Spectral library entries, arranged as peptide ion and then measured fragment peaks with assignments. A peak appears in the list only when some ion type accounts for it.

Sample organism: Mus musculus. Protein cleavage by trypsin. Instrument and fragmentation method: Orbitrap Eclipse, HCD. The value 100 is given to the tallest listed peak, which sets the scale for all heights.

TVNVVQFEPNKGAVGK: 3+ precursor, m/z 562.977
[101.071, 10] imm Q
[102.055, 5] imm E
[120.081, 13] imm F
[129.102, 47] y1-18
[130.086, 9] y1-17
[147.113, 13] y1
[173.128, 100] a2
[183.113, 5] b2-18
[186.124, 29] y2-18
[187.107, 5] y2-17
[201.123, 27] b2
[204.134, 13] y2
[228.135, 12] internal GAV
[303.205, 5] y3
[313.188, 10] internal VNV
[315.168, 12] b3
[340.199, 6] internal PNK
[385.734, 4] y8^2
[441.247, 4] y9-18^2
[468.255, 5] internal PNKGA
[567.323, 8] internal PNKGAV
[578.813, 8] y11-18^2
[579.309, 12] y11-17^2
[587.821, 4] y11^2
[637.351, 14] y12^2
[637.853, 14] y12^2 isotope
[686.886, 5] y13^2
[743.909, 10] y14^2
[770.456, 27] y8
[881.480, 4] y9-18
[899.490, 8] y9
[1046.568, 17] y10
[1157.608, 5] y11-17
[1174.623, 6] y11
[1273.703, 4] y12
Certainty: almost certain, 99%

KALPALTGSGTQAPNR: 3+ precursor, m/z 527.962
[101.071, 13] imm Q
[131.081, 7] internal TG-28
[141.102, 10] internal PA-28
[157.134, 8] internal AL-28
[159.077, 9] internal TG
[169.097, 20] internal PA
[175.119, 24] y1
[183.113, 6] b2-17
[185.128, 6] internal AL
[187.144, 5] internal LT-28
[193.611, 21] y3^2
[197.128, 10] b4-17^2
[200.138, 5] b2
[212.103, 13] internal PN
[215.140, 5] internal LT
[229.129, 7] y4^2
[230.114, 6] internal TQ
[282.181, 25] internal ALP
[289.161, 7] y2
[295.213, 15] b3-18
[296.197, 7] b3-17
[313.223, 34] b3
[339.221, 15] b7-18^2
[348.226, 7] b7^2
[363.188, 15] y7-18^2
[367.733, 8] b8-18^2
[369.189, 18] y3-17
[383.230, 6] internal PALT
[386.215, 100] y3
[406.703, 8] y8-18^2
[410.277, 6] b4
[435.213, 7] y9-18^2
[453.319, 6] a5
[457.252, 91] y4
[481.313, 64] b5
[485.740, 7] y10-18^2
[490.284, 6] b11-18^2
[566.402, 9] a6
[568.283, 18] y5-17
[585.309, 64] y5
[594.396, 52] b6
[626.320, 13] y13-18^2
[686.355, 24] y6
[695.443, 15] b7
[725.365, 11] y7-18
[743.377, 34] y7
[752.464, 11] b8
[812.398, 14] y8-18
[830.409, 20] y8
[839.487, 8] b9
[869.419, 25] y9-18
[878.505, 6] b10-18
[887.429, 33] y9
[896.515, 12] b10
[970.463, 17] y10-18
[988.472, 12] y10
[997.557, 7] b11
[1083.556, 5] y11-18
Certainty: almost certain, 99%

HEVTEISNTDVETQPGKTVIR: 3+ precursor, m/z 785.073
[110.071, 28] imm H
[175.119, 17] y1
[202.082, 6] internal SN
[229.119, 6] internal EV
[230.114, 4] internal TQ
[231.097, 6] internal TE
[239.114, 13] a2
[249.098, 8] b2-18
[267.109, 50] b2
[348.167, 14] b3-18
[366.180, 9] b3
[385.750, 19] y7^2
[389.687, 5] b7-18^2
[449.215, 8] b4-18
[488.322, 11] y4
[555.251, 10] b10-17^2
[596.273, 25] b5
[614.358, 7] y11^2
[673.440, 12] y6
[709.357, 32] b6
[770.494, 100] y7
[778.373, 6] b7-18
[779.393, 9] p-17^3
[796.377, 8] b7
[898.558, 13] y8
[910.430, 7] b8
[999.596, 28] y9
[1126.510, 21] b10
[1128.640, 19] y10
[1227.715, 10] y11
Certainty: almost certain, 99%